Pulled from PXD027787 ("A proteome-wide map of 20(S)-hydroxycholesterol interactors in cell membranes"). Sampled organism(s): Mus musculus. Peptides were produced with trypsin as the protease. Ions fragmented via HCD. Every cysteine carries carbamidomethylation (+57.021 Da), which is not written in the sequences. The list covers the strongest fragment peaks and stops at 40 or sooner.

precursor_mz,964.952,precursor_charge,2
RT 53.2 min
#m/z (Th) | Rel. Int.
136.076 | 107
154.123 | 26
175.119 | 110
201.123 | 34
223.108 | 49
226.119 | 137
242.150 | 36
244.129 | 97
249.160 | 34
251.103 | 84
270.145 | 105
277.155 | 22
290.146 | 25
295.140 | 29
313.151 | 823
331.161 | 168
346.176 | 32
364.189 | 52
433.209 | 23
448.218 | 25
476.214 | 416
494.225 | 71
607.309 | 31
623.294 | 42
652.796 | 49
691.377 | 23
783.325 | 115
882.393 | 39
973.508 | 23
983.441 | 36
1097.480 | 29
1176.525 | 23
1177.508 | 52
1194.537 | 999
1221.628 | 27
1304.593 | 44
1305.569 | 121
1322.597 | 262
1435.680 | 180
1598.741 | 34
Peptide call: [+43.0058]-SISYIQPNTVCFWDR - 90%
Molecular formula: C86H125N23O26S; Theoretical neutral mass: 1927.8887 Da; Share of listed intensity explained: 94%; Protein: Myeloid-associated differentiation marker (Myadm, O35682); Organism: Mus musculus; Observed mass: 1927.889 Da; Stretches of unproven order: S1-I2, F12-W13
Peak assignments: 136.076 [Imm-Y], 175.119 [y1], 201.123 [int IS], 223.108 [int SY-CO], 226.119 [b2-H2O], 242.150 [int IQ], 244.129 [b2], 249.160 [int YI-CO], 251.103 [int SY], 277.155 [int YI], 290.146 [y2], 313.151 [b3-H2O], 331.161 [b3], 346.176 [int ISY-H2O], 364.189 [int ISY], 476.214 [b4-H2O], 494.225 [b4], 607.309 [b5], 623.294 [y4], 652.796 [y10-H2O^2], 783.325 [y5], 882.393 [y6], 983.441 [y7], 1097.480 [y8], 1176.525 [y9-H2O], 1177.508 [y9-NH3], 1194.537 [y9], 1304.593 [y10-H2O], 1305.569 [y10-NH3], 1322.597 [y10], 1435.680 [y11], 1598.741 [y12]